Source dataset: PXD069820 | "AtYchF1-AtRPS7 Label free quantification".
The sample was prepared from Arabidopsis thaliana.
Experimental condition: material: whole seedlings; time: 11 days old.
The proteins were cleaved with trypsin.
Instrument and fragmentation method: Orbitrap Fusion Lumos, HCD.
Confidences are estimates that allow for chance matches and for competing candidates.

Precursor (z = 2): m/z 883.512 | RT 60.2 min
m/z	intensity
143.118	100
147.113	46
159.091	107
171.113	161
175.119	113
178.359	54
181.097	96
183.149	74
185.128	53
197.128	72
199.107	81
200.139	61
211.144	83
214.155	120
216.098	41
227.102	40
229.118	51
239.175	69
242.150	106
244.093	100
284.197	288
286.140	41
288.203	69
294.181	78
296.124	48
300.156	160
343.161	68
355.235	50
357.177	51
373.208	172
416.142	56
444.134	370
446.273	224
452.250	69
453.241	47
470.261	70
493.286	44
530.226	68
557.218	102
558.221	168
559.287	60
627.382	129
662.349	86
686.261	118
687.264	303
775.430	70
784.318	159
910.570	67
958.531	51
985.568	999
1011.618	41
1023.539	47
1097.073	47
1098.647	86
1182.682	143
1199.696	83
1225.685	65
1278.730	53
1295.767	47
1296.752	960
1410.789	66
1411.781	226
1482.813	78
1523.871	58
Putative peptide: GLLADPTLPLLTDSALR
Confidence in the match: very high
Lower-ranked matches: none
Monoisotopic mass: 1764.9985 Da; Explained intensity: 57%; Backbone bonds with an ion: 12 of 16; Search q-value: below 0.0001; Order taken from the database: G1-L2, P9-L10, T12-D13, S14-A15
Interpreted peaks: {"175.119": "y1", "288.203": "y2", "446.273": "y4", "662.349": "y6", "775.430": "y7", "985.568": "y9", "493.286": "y9^2", "1098.647": "y10", "1199.696": "y11", "1296.752": "y12", "1411.781": "y13", "1482.813": "y14", "171.113": "b2", "284.197": "b3", "355.235": "b4", "470.261": "b5", "1182.682": "y11-NH3", "1278.730": "y12-H2O", "452.250": "b5-H2O", "143.118": "a2", "181.097": "int. PT-H2O", "183.149": "int. LP-CO", "185.128": "int. LA", "199.107": "int. PT", "211.144": "int. LP", "300.156": "int. LAD"}
Likely interfering peptide: QIIDLGNTGLLPLEIR/2 at m/z 883.02, with b2 242.150, y5 627.382, y8 910.570, y9 1011.618, y12 1295.767, y13 1410.789, y14 1523.871